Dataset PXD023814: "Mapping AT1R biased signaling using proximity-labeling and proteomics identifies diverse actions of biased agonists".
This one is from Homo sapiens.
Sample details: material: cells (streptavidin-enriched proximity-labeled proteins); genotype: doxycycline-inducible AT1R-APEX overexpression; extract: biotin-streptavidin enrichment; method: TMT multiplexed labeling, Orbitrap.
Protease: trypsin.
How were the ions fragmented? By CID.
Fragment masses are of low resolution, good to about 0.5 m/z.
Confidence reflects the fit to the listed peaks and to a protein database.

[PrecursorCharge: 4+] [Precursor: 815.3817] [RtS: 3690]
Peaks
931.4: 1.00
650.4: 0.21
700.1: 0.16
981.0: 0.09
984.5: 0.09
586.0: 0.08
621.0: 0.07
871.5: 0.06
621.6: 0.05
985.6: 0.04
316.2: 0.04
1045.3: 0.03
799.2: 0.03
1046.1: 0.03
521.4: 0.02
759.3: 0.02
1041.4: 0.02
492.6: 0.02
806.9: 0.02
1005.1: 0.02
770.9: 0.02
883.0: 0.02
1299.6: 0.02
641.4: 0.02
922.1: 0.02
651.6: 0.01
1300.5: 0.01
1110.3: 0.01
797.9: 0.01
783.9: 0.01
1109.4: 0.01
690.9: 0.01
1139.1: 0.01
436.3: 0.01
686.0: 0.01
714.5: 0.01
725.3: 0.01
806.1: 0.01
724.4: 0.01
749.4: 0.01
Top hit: [TMT6plex]-SYEDM[Oxidation]IGEEVPSDQYYWAPLAQHER
Posterior probability: 0.90
Modified residues: a TMT 6/10/11-plex tag on the N-terminus and oxidation on M5 | Formula: C142[13C]4H209N34[15N]O48S | Error: +5.0 ppm | Explained intensity: 75% | Taxon: Homo sapiens | Stretches of unproven order: S1-M5, G7-E8, P11-R25
Peak identities:
* 931.4 = y15(2+)
* 621.0 = y15(3+)
* 1045.3 = y17(2+)
* 759.3 = y19(3+)
* 871.5 = b5
* 984.5 = b6
* 586.0 = b8(2+)
* 650.4 = b9(2+)
* 700.1 = b10(2+)
* 985.6 = b6 M+1